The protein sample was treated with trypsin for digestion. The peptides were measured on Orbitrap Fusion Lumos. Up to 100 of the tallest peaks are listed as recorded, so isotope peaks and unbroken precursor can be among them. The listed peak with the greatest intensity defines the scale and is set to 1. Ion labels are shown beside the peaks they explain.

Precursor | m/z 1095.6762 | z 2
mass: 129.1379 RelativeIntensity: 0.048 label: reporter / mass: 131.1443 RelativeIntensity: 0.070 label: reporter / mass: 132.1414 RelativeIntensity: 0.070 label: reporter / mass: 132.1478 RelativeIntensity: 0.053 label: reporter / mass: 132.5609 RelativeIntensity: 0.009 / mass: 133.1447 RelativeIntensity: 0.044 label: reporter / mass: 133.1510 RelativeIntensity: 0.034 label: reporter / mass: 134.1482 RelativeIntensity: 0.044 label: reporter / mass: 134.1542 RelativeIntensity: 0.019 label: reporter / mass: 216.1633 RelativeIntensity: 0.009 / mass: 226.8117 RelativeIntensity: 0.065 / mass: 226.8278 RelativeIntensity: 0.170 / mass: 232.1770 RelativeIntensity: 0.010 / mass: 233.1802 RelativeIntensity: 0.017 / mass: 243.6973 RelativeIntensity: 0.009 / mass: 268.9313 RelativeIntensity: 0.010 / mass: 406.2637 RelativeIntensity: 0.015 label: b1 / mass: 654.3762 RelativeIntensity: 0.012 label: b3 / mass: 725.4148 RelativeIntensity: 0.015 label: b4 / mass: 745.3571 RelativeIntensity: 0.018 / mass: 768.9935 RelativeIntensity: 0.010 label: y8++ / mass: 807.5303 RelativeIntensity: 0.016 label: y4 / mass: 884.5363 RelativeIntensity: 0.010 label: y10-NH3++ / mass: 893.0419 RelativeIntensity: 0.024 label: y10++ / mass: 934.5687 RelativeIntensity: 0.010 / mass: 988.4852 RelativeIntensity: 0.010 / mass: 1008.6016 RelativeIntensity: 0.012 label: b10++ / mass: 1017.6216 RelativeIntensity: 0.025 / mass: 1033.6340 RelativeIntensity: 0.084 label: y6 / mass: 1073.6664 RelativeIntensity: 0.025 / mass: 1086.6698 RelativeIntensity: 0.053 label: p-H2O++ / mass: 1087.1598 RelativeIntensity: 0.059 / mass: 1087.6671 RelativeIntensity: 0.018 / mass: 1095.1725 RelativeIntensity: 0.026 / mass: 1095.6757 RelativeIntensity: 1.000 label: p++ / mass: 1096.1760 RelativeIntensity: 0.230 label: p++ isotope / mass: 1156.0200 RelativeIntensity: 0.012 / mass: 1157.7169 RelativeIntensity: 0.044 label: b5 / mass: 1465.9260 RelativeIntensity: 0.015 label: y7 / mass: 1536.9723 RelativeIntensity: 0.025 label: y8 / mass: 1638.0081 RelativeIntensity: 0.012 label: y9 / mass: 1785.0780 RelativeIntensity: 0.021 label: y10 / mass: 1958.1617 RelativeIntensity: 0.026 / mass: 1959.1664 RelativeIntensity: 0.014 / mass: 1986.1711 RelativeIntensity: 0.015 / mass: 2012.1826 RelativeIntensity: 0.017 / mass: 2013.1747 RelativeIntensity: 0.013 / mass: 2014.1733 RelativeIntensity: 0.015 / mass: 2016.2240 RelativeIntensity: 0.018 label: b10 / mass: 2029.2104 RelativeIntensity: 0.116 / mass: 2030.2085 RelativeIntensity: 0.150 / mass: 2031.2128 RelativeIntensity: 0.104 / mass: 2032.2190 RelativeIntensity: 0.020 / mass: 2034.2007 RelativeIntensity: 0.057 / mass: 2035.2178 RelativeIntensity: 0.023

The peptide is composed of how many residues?
Number of residues: 11.

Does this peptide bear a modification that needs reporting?
Yes. Modification list: a TMTpro tag on the N-terminus, a TMTpro tag on K5 and a TMTpro tag on K10.

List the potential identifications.
[+304.2071]-TFTAK[+304.2071]PETVK[+304.2071]R
Match confidence: 99%
Other contenders: none found

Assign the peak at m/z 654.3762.
The ion b3 gives the peak at m/z 654.3762; it corresponds to the first 3 residues (TFT), charge 1+.